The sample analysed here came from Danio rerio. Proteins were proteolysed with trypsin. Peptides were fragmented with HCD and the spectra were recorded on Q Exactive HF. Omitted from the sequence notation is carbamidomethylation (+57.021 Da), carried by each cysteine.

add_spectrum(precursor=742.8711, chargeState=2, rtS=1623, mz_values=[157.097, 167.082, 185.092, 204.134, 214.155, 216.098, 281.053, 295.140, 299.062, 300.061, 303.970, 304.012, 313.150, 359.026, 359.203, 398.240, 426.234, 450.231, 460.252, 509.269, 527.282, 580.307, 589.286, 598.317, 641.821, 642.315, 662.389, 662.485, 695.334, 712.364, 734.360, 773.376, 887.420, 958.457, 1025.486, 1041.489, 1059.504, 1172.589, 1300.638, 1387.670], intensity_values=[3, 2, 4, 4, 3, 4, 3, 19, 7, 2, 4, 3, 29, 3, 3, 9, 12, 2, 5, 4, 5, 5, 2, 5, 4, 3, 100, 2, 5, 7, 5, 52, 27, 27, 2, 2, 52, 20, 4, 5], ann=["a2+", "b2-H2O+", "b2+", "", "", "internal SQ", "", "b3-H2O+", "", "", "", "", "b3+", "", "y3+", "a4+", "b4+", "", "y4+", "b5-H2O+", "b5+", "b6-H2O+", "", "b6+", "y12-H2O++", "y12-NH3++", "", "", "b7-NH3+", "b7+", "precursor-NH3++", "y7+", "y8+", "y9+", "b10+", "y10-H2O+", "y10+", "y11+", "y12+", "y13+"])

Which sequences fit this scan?
PSQITANPSETSPR
Assignment confidence: confident, 99%

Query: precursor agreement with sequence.
That is an error of +0.6 ppm, since the calculated m/z is 742.8706.